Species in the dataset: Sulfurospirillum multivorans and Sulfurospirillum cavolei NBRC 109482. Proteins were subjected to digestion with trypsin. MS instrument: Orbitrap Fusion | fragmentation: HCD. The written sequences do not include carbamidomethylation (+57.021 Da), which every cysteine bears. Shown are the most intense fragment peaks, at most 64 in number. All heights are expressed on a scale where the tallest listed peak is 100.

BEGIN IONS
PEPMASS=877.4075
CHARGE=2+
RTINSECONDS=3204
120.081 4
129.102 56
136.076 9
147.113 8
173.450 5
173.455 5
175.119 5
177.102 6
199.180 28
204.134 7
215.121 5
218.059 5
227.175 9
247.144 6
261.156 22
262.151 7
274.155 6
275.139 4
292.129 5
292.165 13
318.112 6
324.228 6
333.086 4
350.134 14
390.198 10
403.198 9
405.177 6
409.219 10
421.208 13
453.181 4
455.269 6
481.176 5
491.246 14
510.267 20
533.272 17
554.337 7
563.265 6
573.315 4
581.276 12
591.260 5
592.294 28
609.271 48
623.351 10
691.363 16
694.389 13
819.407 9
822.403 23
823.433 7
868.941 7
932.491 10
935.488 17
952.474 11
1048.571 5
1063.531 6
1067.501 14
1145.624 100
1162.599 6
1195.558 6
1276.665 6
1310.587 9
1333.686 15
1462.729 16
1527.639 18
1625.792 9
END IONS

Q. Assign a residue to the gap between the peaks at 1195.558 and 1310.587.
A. The residue mass of aspartate (D) is 115.027, which matches the gap of 115.029.

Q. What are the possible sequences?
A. LIGCDQDEEALTFSR
Est. probability: 99%
Other candidates: none

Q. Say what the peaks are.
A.
m/z 120.081: immonium F
m/z 175.119: y1
m/z 199.180: a2
m/z 227.175: b2
m/z 262.151: y2
m/z 333.086: internal GCD
m/z 409.219: y3
m/z 510.267: y4
m/z 623.351: y5
m/z 694.389: y6
m/z 823.433: y7
m/z 952.474: y8
m/z 1067.501: y9
m/z 1195.558: y10
m/z 1310.587: y11
m/z 1527.639: y13
Apparently also in the isolation window: KYEGMPIIMVTTEGGK/2 at m/z 877.45, with y1 147.113, y2 204.134, y3 261.156, b2 292.165, y4 390.198, b3 421.208, y5 491.246, y6 592.294, b5 609.271, y7 691.363, b7 819.407, y8 822.403, b8 932.491, y9 935.488, y10 1048.571, b9 1063.531, y11 1145.624, b10 1162.599, y12 1276.665, y13 1333.686, y14 1462.729, y15 1625.792